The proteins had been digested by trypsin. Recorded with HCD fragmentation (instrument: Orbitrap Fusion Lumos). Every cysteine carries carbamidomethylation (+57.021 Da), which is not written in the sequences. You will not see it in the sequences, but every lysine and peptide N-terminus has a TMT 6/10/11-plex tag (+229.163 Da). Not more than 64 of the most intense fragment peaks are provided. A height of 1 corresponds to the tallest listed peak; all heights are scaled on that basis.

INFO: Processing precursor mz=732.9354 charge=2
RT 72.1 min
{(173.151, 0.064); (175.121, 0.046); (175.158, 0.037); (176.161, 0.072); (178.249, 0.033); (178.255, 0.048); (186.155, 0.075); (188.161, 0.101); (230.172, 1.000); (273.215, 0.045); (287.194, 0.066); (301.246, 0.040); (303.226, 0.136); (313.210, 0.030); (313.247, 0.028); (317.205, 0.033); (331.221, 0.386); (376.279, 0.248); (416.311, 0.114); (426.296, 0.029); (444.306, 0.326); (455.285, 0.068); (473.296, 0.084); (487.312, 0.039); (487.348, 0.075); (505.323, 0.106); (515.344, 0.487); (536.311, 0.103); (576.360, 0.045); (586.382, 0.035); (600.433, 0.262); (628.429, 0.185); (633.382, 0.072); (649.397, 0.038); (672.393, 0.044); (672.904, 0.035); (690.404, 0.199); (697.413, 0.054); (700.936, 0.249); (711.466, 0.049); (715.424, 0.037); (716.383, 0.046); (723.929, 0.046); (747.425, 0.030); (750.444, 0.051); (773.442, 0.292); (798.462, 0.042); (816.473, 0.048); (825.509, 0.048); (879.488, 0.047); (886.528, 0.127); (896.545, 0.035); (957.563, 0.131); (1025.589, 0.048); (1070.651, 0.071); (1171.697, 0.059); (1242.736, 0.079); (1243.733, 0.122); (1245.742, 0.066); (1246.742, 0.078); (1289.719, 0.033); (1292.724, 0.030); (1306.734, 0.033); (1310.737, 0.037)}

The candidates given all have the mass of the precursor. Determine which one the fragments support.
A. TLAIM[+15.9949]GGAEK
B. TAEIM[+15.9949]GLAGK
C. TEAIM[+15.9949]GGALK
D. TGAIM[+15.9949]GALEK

TLAIM[+15.9949]GGAEK, choice A. Matches (b and y ions) = 9 for A, 2 for B, 2 for C and 3 for D.

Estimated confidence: very high, 99%
Fragment annotation: 230.172 (whole tag); 303.226 (a1); 331.221 (b1); 376.279 (y1); 416.311 (a2); 426.296 (b2-H2O); 444.306 (b2); 487.312 (y2-H2O); 487.348 (a3); 505.323 (y2); 515.344 (b3); 576.360 (y3); 600.433 (a4); 628.429 (b4); 633.382 (y4); 672.393 (y5-H2O); 690.404 (y5); 700.936 (prec-CH4SO++); 711.466 (b5-CH4SO); 723.929 (prec-H2O++); 773.442 (y6-CH4SO); 825.509 (b7-CH4SO); 886.528 (y7-CH4SO); 896.545 (b8-CH4SO); 957.563 (y8-CH4SO); 1025.589 (b9-CH4SO); 1070.651 (y9-CH4SO)